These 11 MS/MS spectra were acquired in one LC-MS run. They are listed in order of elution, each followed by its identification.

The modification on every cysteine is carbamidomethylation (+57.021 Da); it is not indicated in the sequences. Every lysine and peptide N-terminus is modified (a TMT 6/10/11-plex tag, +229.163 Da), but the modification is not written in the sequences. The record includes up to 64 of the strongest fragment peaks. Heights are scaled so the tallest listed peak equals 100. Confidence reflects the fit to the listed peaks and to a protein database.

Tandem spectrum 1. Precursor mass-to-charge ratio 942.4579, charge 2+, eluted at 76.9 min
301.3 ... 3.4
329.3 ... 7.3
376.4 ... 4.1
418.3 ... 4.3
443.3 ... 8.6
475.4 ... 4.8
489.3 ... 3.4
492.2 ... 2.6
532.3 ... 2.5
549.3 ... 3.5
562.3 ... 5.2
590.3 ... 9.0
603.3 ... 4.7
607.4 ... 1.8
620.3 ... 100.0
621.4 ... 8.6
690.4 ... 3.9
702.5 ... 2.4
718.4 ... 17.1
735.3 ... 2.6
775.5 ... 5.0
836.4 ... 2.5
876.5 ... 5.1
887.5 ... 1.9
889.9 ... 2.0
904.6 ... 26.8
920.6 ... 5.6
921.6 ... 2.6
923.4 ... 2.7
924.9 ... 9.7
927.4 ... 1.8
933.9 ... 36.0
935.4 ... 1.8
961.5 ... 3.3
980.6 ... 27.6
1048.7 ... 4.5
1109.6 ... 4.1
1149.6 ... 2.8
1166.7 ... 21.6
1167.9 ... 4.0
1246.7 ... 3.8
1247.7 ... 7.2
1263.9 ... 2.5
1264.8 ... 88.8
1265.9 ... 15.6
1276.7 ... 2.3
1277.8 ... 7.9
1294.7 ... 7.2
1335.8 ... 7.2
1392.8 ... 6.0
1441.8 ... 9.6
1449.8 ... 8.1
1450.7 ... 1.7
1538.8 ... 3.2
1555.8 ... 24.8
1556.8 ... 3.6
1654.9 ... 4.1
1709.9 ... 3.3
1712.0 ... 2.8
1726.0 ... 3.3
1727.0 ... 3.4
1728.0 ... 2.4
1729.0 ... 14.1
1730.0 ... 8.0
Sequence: VNFQGEGSTDAGGPYR
Reliability: 0.99
Chemical formula: C78[13C]4H123N22[15N]O28; Calculated monoisotopic mass: 1882.9012 Da; Error: +0.0 ppm; Bond coverage: 13 of 15; From protein: HECT E3 ubiquitin ligase (PAPYR_11101, A0ABQ8U8Q8); Order not shown by the fragments: T9-D10, P14-Y15
Annotation: 301.3 (a1), 329.3 (b1), 418.3 (y3-NH3), 443.3 (b2), 475.4 (y4-NH3), 590.3 (b3), 603.3 (y6-NH3), 620.3 (y6), 621.4 (y6 isotope), 718.4 (y7-NH3 or b4), 775.5 (b5), 836.4 (y8), 876.5 (a6), 904.6 (b6), 933.9 (precursor-H2O^2+), 961.5 (b7), 980.6 (y10), 1048.7 (b8), 1109.6 (y11), 1166.7 (y12), 1167.9 (y12 isotope), 1246.7 (b10-H2O), 1247.7 (b10-NH3), 1264.8 (b10), 1265.9 (b10 isotope), 1276.7 (y13-H2O), 1294.7 (y13), 1335.8 (b11), 1392.8 (b12), 1441.8 (y14), 1449.8 (b13), 1450.7 (b13 isotope), 1538.8 (y15-NH3), 1555.8 (y15), 1556.8 (y15 isotope), 1709.9 (b15)

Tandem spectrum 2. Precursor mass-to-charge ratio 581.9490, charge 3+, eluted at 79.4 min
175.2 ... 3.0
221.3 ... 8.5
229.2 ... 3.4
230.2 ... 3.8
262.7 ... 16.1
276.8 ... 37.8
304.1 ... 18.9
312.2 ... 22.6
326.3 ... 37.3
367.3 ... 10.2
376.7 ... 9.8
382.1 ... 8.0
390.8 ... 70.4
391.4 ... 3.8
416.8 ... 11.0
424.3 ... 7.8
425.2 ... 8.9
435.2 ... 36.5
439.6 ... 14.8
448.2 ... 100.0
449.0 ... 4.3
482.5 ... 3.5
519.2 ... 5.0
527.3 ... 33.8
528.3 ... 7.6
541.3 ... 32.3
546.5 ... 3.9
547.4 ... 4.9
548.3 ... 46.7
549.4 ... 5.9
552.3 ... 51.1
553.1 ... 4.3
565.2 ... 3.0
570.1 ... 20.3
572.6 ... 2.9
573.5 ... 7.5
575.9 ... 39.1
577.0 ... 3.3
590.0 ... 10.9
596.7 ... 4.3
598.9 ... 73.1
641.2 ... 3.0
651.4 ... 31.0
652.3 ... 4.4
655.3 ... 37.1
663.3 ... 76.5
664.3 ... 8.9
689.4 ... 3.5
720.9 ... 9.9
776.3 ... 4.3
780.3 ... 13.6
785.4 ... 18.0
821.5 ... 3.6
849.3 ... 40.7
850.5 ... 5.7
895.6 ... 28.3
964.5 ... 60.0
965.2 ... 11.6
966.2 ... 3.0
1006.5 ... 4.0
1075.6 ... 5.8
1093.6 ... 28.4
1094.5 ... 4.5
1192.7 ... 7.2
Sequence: HGQVEDWDLMER
Reliability: 0.99
Chemical formula: C72[13C]4H115N20[15N]O24S; Calculated monoisotopic mass: 1742.8249 Da; Error: +0.1 ppm; Bond coverage: 11 of 11; From protein: Actin-related protein 3 (PAPYR_697, A0ABQ8UU89); Order not shown by the fragments: none
Annotation: 175.2 (y1), 276.8 (b3^2+), 304.1 (y2), 326.3 (b4^2+), 367.3 (b1), 390.8 (b5^2+), 424.3 (b2), 425.2 (y6^2+), 435.2 (y3), 448.2 (b6^2+), 541.3 (b7^2+), 547.4 (y8^2+), 548.3 (y4), 549.4 (y4 isotope), 552.3 (b3), 553.1 (b3 isotope), 575.9 (precursor-H2O^3+), 590.0 (b8-H2O^2+), 596.7 (y9^2+), 598.9 (b8^2+), 651.4 (b4), 652.3 (b4 isotope), 655.3 (b9^2+), 663.3 (y5), 664.3 (y5 isotope), 689.4 (y11^2+), 720.9 (b10^2+), 780.3 (b5), 785.4 (b11^2+), 849.3 (y6), 850.5 (y6 isotope), 964.5 (y7), 1093.6 (y8), 1094.5 (y8 isotope)

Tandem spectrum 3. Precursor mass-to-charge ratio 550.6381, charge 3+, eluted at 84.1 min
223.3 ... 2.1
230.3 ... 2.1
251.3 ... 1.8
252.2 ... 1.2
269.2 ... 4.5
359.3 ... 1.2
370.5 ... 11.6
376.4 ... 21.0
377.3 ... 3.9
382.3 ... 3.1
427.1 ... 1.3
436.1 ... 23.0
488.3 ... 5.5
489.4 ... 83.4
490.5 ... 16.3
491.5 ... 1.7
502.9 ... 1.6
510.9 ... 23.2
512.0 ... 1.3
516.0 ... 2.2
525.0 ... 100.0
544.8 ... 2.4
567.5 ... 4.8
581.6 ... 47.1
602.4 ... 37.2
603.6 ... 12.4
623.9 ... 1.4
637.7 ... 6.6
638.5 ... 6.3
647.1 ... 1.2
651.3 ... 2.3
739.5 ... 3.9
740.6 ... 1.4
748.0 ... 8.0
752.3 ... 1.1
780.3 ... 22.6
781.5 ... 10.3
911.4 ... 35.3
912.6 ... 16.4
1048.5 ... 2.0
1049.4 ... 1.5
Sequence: EEYEMHILK
Reliability: 0.99
Chemical formula: C69[13C]8H122N14[15N]2O21S; Calculated monoisotopic mass: 1648.8900 Da; Error: +1.5 ppm; Bond coverage: 7 of 8; From protein: Cobalamin synthesis protein P47K (PAPYR_6463, A0ABQ8UME8); Order not shown by the fragments: E1-E2
Annotation: 370.5 (y4^2+), 376.4 (y1), 377.3 (y1 isotope), 436.1 (y5^2+), 488.3 (b2), 489.4 (y2), 490.5 (y2 isotope), 516.0 (b6-H2O^2+), 525.0 (b6^2+), 544.8 (precursor-H2O^3+), 581.6 (b7^2+), 602.4 (y3), 603.6 (y3 isotope), 651.3 (b3), 739.5 (y4), 740.6 (y4 isotope), 780.3 (b4), 781.5 (b4 isotope), 911.4 (b5), 912.6 (b5 isotope), 1048.5 (b6), 1049.4 (b6 isotope)

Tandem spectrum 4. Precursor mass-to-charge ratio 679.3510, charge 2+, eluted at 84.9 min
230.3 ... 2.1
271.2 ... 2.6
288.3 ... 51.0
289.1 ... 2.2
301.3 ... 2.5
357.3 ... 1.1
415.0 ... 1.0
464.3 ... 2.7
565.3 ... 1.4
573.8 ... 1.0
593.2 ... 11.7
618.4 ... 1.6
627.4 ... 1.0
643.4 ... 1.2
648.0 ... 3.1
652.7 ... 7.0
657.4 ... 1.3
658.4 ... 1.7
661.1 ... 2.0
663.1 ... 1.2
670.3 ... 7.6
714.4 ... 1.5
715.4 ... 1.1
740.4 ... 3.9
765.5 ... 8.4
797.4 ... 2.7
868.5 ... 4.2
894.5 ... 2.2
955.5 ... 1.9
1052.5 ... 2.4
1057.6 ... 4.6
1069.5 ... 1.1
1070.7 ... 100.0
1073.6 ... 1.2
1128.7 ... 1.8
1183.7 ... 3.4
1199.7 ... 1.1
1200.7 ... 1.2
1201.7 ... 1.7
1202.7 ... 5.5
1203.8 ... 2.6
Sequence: AYEFGASDLR
Reliability: 0.99
Chemical formula: C58[13C]4H93N14[15N]O19; Calculated monoisotopic mass: 1356.6877 Da; Error: -0.2 ppm; Bond coverage: 9 of 9; From protein: Dynein heavy chain, cytoplasmic (PAPYR_1884, A0ABQ8UVI2); Order not shown by the fragments: none
Annotation: 271.2 (y2-NH3), 288.3 (y2), 301.3 (b1), 464.3 (b2), 593.2 (b3), 670.3 (precursor-H2O^2+), 740.4 (b4), 765.5 (y7), 797.4 (b5), 868.5 (b6), 894.5 (y8), 955.5 (b7), 1052.5 (b8-H2O), 1057.6 (y9), 1070.7 (b8), 1183.7 (b9)

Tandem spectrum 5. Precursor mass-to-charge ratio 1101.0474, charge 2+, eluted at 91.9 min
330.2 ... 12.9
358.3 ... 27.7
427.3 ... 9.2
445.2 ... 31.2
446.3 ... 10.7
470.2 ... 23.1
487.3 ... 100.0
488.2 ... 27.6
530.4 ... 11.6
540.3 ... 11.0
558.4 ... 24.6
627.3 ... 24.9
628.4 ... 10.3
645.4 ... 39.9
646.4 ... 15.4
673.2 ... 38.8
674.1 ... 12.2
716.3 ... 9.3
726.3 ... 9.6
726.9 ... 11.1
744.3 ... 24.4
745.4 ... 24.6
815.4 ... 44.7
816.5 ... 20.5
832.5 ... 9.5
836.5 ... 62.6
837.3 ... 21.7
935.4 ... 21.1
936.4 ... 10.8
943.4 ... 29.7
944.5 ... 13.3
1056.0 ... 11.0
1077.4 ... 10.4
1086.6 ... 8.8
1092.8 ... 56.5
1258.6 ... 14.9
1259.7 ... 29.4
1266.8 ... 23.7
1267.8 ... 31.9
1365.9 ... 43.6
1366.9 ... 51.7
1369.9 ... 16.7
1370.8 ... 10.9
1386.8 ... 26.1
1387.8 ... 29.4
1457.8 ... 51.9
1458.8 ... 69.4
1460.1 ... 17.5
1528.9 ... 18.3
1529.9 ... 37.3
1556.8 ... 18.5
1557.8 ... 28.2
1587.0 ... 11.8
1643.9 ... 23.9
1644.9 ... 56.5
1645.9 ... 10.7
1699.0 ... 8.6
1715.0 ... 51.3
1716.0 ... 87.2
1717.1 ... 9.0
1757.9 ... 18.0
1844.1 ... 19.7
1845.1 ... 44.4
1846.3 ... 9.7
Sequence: QSLSVAQCYVYGEPSQR
Reliability: 0.99
Chemical formula: C92[13C]4H150N25[15N]O31S; Calculated monoisotopic mass: 2200.0786 Da; Error: +0.8 ppm; Bond coverage: 11 of 16; From protein: Long chain acyl-CoA synthetase 7 (PAPYR_5786, A0ABQ8UL13); Order not shown by the fragments: C8-Y9, G12-E13, P14-R17
Annotation: 330.2 (a1), 358.3 (b1), 427.3 (b2-H2O), 445.2 (b2), 446.3 (b2 isotope), 487.3 (y4), 488.2 (y4 isotope), 530.4 (a3), 540.3 (b3-H2O), 558.4 (b3), 627.3 (b4-H2O), 645.4 (b4), 646.4 (b4 isotope), 673.2 (y6), 674.1 (y6 isotope), 744.3 (b5), 815.4 (b6), 816.5 (b6 isotope), 836.5 (y7), 837.3 (y7 isotope), 935.4 (y8), 936.4 (y8 isotope), 943.4 (b7), 944.5 (b7 isotope), 1086.6 (b8-NH3), 1258.6 (y10), 1266.8 (b9), 1365.9 (b10), 1386.8 (y11), 1457.8 (y12), 1528.9 (b11), 1556.8 (y13), 1643.9 (y14), 1715.0 (b13), 1844.1 (y16)

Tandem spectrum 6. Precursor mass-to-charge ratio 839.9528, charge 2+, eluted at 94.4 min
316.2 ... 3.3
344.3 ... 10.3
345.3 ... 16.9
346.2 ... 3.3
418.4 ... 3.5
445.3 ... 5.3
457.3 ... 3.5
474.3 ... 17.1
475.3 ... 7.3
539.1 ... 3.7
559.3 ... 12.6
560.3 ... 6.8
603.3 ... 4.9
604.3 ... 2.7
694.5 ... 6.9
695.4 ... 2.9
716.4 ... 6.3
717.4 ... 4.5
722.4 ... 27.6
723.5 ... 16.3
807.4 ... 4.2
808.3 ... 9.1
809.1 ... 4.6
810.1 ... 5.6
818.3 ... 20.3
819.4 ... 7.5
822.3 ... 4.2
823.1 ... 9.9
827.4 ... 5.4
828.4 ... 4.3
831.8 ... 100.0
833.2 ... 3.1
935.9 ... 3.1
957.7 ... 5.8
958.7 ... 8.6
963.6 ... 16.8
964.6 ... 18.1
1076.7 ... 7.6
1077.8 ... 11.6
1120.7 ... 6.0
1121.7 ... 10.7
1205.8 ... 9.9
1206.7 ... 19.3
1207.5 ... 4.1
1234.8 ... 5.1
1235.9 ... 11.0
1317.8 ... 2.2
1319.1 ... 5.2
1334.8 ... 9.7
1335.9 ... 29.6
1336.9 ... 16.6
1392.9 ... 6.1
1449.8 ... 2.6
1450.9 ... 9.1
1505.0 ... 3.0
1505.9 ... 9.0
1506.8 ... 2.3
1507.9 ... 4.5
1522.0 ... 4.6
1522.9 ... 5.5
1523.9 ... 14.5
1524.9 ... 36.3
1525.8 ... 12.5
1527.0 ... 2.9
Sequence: NTNYIQLEEGLR
Reliability: 0.99
Chemical formula: C70[13C]4H120N19[15N]O24; Calculated monoisotopic mass: 1677.8889 Da; Error: +1.3 ppm; Bond coverage: 9 of 11; From protein: Linear gramicidin synthase subunit C (PAPYR_2616, A0ABQ8UQN4); Order not shown by the fragments: I5-Q6, G10-L11
Annotation: 316.2 (a1), 344.3 (b1), 345.3 (y3), 445.3 (b2), 457.3 (y4-NH3), 474.3 (y4), 475.3 (y4 isotope), 559.3 (b3), 603.3 (y5), 694.5 (a4), 716.4 (y6), 722.4 (b4), 723.5 (b4 isotope), 807.4 (a5), 818.3 (b5-NH3), 819.4 (b5-NH3 isotope), 827.4 (y7-NH3), 957.7 (y8), 963.6 (b6), 1076.7 (b7), 1120.7 (y9), 1205.8 (b8), 1234.8 (y10), 1334.8 (b9), 1335.9 (y11), 1336.9 (y11 isotope), 1505.0 (b11)

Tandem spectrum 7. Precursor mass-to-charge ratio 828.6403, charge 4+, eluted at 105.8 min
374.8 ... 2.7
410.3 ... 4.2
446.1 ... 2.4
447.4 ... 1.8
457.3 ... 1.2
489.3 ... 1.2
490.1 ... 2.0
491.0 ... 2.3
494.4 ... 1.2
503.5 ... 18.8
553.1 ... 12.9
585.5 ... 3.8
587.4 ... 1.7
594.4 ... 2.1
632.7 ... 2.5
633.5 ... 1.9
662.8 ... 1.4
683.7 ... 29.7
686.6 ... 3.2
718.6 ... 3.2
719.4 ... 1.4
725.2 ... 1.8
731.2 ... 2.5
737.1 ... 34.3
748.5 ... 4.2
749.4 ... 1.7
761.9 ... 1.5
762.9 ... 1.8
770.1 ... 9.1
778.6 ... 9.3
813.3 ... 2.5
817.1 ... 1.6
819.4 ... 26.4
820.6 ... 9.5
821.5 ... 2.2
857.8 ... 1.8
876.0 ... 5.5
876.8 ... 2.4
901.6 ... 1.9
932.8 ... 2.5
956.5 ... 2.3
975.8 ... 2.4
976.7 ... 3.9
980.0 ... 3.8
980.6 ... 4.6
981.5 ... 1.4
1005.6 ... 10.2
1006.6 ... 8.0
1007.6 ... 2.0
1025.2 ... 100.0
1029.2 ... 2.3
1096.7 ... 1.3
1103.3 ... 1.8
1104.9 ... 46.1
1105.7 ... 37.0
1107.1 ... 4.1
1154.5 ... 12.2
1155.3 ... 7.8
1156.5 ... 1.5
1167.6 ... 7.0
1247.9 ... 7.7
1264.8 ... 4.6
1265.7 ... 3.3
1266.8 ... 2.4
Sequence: QVQYAWVCPSLDLSAPHYCCTHYAR
Reliability: 0.99
Chemical formula: C144[13C]4H216N39[15N]O41S3; Calculated monoisotopic mass: 3310.5313 Da; Error: +0.2 ppm; Bond coverage: 9 of 24; From protein: E3 ubiquitin-protein ligase HERC2 (PAPYR_6903, A0ABQ8UH86); Order not shown by the fragments: Q1-Q3, P9-S10, D12-S14, A15-R25
Annotation: 503.5 (b6^2+), 553.1 (b7^2+), 585.5 (b3), 683.7 (y17^3+), 718.6 (y11^2+), 737.1 (y18^3+), 748.5 (b4), 749.4 (b4 isotope), 770.1 (y19^3+), 819.4 (b5), 820.6 (b5 isotope), 876.0 (y14^2+), 932.8 (y15^2+), 1005.6 (b6), 1006.6 (b6 isotope), 1104.9 (y18^2+), 1154.5 (y19^2+), 1264.8 (b8), 1265.7 (b8 isotope)

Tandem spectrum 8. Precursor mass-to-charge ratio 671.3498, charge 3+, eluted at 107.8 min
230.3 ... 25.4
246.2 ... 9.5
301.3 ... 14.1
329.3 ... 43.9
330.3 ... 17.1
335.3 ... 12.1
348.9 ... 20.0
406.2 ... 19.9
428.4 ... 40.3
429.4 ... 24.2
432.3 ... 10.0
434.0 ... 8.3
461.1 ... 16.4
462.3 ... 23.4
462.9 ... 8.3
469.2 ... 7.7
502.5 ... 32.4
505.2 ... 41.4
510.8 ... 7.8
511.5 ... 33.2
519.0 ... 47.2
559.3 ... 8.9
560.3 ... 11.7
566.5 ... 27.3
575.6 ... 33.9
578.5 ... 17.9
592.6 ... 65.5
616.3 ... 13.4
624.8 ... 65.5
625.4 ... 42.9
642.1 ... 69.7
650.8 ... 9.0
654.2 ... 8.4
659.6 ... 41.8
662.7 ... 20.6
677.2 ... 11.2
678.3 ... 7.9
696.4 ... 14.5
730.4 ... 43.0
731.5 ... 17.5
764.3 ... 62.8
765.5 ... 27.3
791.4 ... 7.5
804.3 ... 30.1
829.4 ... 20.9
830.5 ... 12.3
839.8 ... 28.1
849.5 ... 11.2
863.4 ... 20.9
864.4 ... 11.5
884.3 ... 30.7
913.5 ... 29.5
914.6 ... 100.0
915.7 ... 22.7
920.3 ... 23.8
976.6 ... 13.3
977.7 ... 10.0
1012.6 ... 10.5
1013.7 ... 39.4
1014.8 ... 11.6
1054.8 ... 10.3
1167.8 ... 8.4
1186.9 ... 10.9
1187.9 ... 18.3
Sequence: LTYLEATQVSGDVACR
Reliability: 0.90
Chemical formula: C83[13C]4H143N22[15N]O29S; Calculated monoisotopic mass: 2011.0247 Da; Error: +1.4 ppm; Bond coverage: 8 of 15; From protein: F-box domain-containing protein (PAPYR_993, A0ABQ8UTB3); Order not shown by the fragments: L1-E5, T7-Q8, G11-D12, C15-R16
Annotation: 335.3 (y2), 406.2 (y3), 432.3 (y8^2+), 505.2 (y4), 566.5 (b8-H2O^2+), 575.6 (b8^2+), 624.8 (b9^2+), 659.6 (b10-H2O^2+), 677.2 (y6), 764.3 (y7), 765.5 (y7 isotope), 804.3 (b13^2+), 839.8 (b14^2+), 849.5 (b5), 863.4 (y8), 864.4 (y8 isotope), 920.3 (b6)

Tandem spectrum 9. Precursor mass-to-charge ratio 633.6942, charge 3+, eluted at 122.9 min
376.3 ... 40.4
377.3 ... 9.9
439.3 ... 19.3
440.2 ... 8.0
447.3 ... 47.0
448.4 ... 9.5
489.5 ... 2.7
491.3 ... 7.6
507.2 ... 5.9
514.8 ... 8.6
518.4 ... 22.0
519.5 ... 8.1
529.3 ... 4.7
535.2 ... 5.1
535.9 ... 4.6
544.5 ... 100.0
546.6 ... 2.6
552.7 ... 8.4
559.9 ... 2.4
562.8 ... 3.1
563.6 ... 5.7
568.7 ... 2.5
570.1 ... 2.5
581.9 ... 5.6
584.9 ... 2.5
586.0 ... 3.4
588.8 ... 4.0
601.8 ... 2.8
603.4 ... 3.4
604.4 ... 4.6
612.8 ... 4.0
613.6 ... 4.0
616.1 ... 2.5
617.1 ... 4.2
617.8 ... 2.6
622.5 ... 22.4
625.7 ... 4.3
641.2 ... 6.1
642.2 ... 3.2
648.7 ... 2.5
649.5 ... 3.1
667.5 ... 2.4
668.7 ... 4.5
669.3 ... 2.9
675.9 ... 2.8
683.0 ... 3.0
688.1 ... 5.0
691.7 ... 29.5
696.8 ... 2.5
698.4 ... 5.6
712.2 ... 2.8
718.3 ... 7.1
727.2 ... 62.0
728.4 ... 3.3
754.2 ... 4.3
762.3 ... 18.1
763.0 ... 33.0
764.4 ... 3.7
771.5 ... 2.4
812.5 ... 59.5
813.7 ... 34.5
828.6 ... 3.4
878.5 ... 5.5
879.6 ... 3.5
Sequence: LLELNPPEDMAAK
Reliability: 0.99
Chemical formula: C79[13C]8H145N17[15N]2O25S; Calculated monoisotopic mass: 1898.0589 Da; Error: +1.0 ppm; Bond coverage: 6 of 12; From protein: Coatomer subunit alpha (CopA) (PAPYR_4014, A0ABQ8UL54); Order not shown by the fragments: L1-L4, P6-E8, D9-M10
Annotation: 376.3 (y1), 377.3 (y1 isotope), 447.3 (y2), 448.4 (y2 isotope), 518.4 (y3), 519.5 (y3 isotope), 544.5 (y8^2+), 691.7 (b10^2+), 698.4 (b4), 727.2 (b11^2+), 762.3 (b12^2+), 764.4 (y5), 812.5 (b5), 813.7 (b5 isotope)

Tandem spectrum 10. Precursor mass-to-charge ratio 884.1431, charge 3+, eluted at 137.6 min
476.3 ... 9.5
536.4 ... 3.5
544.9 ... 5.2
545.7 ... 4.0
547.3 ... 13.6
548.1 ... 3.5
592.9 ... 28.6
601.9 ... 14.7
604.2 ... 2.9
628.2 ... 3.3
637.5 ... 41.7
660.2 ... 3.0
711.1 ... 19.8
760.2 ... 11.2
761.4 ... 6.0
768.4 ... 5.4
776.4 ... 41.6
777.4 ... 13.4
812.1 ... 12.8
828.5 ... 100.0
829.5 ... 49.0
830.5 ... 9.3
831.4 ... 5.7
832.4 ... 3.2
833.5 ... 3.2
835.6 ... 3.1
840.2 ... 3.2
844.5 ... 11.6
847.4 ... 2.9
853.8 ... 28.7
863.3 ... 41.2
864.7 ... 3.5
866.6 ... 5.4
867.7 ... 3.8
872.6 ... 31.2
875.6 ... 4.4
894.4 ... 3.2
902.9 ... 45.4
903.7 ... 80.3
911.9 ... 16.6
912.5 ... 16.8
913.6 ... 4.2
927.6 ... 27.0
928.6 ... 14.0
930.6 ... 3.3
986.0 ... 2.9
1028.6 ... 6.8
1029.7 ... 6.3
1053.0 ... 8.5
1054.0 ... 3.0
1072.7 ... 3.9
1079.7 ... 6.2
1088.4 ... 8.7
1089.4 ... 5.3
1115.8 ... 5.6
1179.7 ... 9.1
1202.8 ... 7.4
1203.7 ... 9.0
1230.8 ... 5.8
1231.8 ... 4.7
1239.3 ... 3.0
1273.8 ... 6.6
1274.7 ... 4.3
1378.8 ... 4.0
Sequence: TTATTAPDTIAFDSTVPAIASITR
Reliability: 0.99
Chemical formula: C113[13C]4H193N28[15N]O40; Calculated monoisotopic mass: 2649.4064 Da; Error: +0.4 ppm; Bond coverage: 10 of 23; From protein: Outer membrane protein (PAPYR_5865, A0ABQ8UGU1); Order not shown by the fragments: T1-A6, P7-I10, P17-I19, S21-R24
Annotation: 476.3 (y4), 547.3 (y5), 548.1 (y5 isotope), 601.9 (b10^2+), 637.5 (b11^2+), 711.1 (b12^2+), 768.4 (b13^2+), 776.4 (b6), 777.4 (b6 isotope), 812.1 (b14^2+), 828.5 (y8), 829.5 (y8 isotope), 902.9 (b16-H2O^2+), 911.9 (b16^2+), 927.6 (y9), 928.6 (y9 isotope), 1028.6 (y10), 1053.0 (b19^2+), 1088.4 (b20^2+), 1202.8 (b10), 1273.8 (b11), 1274.7 (b11 isotope)

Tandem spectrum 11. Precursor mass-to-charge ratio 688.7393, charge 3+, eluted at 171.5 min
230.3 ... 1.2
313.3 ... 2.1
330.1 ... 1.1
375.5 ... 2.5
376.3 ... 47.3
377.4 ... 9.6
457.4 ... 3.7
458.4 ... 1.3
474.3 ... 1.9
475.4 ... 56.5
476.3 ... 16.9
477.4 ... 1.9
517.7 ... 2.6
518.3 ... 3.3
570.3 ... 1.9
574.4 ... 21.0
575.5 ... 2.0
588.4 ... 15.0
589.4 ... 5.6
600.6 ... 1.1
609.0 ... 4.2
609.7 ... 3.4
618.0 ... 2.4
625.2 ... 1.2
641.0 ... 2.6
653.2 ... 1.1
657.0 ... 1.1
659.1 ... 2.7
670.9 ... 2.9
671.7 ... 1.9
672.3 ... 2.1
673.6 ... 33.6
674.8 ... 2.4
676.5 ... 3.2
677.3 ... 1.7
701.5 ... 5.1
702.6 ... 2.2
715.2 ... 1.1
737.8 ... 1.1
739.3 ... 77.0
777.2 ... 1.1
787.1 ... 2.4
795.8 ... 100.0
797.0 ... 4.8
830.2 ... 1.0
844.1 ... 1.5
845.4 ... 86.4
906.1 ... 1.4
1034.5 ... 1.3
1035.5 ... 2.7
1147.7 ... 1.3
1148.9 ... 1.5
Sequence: FAEVTQELSELLVK
Reliability: 0.99
Chemical formula: C89[13C]8H160N18[15N]2O28; Calculated monoisotopic mass: 2063.1920 Da; Error: +2.0 ppm; Bond coverage: 7 of 13; From protein: Translational elongation factor EF-1 alpha (PAPYR_4415, A0ABQ8UQ44); Order not shown by the fragments: F1-V4, T5-L8
Annotation: 376.3 (y1), 457.4 (y2-H2O), 458.4 (y2-H2O isotope), 475.4 (y2), 476.3 (y2 isotope), 574.4 (b8^2+), 588.4 (y3), 589.4 (y3 isotope), 609.0 (b9-H2O^2+), 618.0 (b9^2+), 673.6 (b10-H2O^2+), 676.5 (b4), 677.3 (b4 isotope), 701.5 (y4), 702.6 (y4 isotope), 739.3 (b11^2+), 795.8 (b12^2+), 845.4 (b13^2+), 1147.7 (b8)

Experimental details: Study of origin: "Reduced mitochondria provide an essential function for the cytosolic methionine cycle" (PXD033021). The origin of the sample is Paratrimastix pyriformis. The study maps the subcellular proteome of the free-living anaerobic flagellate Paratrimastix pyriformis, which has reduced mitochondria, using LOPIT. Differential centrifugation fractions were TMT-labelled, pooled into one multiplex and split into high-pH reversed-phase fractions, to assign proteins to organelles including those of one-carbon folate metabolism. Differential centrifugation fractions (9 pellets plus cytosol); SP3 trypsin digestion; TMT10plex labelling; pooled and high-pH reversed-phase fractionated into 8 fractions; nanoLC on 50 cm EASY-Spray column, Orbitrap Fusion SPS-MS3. The peptides result from digestion with trypsin. How were the spectra acquired? On Orbitrap Fusion, using CID. MS2 resolution: low (0.5 m/z tolerance).